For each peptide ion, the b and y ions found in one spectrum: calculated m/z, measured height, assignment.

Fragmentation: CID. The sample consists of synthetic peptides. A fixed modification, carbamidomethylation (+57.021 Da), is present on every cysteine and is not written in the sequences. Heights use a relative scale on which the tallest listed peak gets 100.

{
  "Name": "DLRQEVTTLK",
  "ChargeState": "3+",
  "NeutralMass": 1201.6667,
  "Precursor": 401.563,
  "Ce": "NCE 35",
  "peak_list": [[147.1128, 2, "y1+"], [229.1183, 13, "b2+"], [231.6497, 5, "y4++"], [257.1426, 4, "b4++"], [260.1969, 2, "y2+"], [281.1840, 5, "y5++"], [321.6639, 27, "b5++"], [345.7053, 1, "y6++"], [361.2445, 11, "y3+"], [371.1981, 44, "b6++"], [385.2194, 6, "b3+"], [421.7220, 7, "b7++"], [462.2922, 100, "y4+"], [472.2458, 3, "b8++"], [487.7851, 96, "y8++"], [513.2780, 5, "b4+"], [528.7878, 1, "b9++"], [544.3271, 2, "y9++"], [561.3607, 21, "y5+"], [642.3206, 21, "b5+"], [690.4033, 3, "y6+"], [741.3890, 3, "b6+"]]
}

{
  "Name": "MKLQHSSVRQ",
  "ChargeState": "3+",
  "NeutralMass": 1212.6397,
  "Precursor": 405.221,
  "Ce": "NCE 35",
  "peak_list": [[147.0764, 5, "y1+"], [260.1427, 12, "b2+"], [288.6586, 5, "y5++"], [303.1775, 3, "y2+"], [319.6758, 22, "b5++"], [357.1881, 34, "y6++"], [363.1918, 21, "b6++"], [373.2268, 10, "b3+"], [421.2174, 5, "y7++"], [456.2420, 3, "b8++"], [477.7594, 100, "y8++"], [489.2780, 26, "y4+"], [501.2854, 9, "b4+"], [534.2925, 21, "b9++"], [541.8069, 64, "y9++"], [576.3100, 26, "y5+"], [638.3443, 5, "b5+"], [713.3689, 10, "y6+"]]
}

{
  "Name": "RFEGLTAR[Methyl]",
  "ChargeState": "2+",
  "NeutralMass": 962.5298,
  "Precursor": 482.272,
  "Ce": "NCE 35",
  "peak_list": [[189.1346, 11, "y1+"], [245.6241, 2, "b4++"], [260.1717, 2, "y2+"], [304.1768, 3, "b2+"], [361.2194, 2, "y3+"], [433.2194, 16, "b3+"], [474.3035, 100, "y4+"], [531.3250, 24, "y5+"], [603.3250, 5, "b5+"], [660.3675, 12, "y6+"], [704.3726, 8, "b6+"], [775.4097, 24, "b7+"], [807.4359, 18, "y7+"]]
}

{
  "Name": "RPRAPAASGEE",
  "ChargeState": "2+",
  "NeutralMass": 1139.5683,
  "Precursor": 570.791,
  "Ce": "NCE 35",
  "peak_list": [[254.1611, 32, "b2+"], [325.1983, 2, "b6++"], [334.1245, 5, "y3+"], [360.7168, 5, "b7++"], [404.2328, 7, "b8++"], [421.1565, 7, "y4+"], [432.7436, 10, "b9++"], [481.2994, 5, "b4+"], [492.1936, 5, "y5+"], [492.7409, 7, "y10++"], [497.2649, 100, "b10++"], [563.2308, 17, "y6+"], [660.2835, 15, "y7+"], [731.3206, 10, "y8+"], [887.4218, 49, "y9+"], [984.4745, 17, "y10+"]]
}